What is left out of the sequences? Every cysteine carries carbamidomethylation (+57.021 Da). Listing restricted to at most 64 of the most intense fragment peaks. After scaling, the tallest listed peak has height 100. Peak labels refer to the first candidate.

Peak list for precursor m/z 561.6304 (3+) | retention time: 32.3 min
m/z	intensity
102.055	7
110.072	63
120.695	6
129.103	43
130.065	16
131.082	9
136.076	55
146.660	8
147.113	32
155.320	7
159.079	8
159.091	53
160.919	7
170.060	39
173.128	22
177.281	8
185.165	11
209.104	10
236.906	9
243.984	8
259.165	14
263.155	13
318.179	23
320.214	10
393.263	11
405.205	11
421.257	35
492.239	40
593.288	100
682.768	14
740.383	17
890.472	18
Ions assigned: 147.11 (y(1) +K), 131.08 (y(2)^2+ +N), 318.18 (y(3) +G), 405.21 (y(4) +S), 492.24 (y(5) +S), 593.29 (y(6) +T), 421.26 (b(4)), 890.47 (b(9)), 129.10 (y(1)-H2O), 185.17 (a(2)), 393.26 (a(4)), 209.10 (int(AH)), 110.07 (imm. H)
Match: VLAHPASVDSITSSGNK (confident)
Mods: none; Molecular formula: C71H119N21O26; Precursor error: +3.5 ppm; Share of listed intensity explained: 56%; Cleavages seen: 8 of 16; Protein match: Histidine ammonia-lyase (hutH, S6A4L1); Position in protein: 398-414; Residues the ladder does not order: V1-H4, P5-D9, S10-I11

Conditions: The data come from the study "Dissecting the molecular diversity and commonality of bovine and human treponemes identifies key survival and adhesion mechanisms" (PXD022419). Conditions of this sample: organism: Treponema pedis; material: cell pellet. Enzyme: trypsin. Recorded on Q Exactive.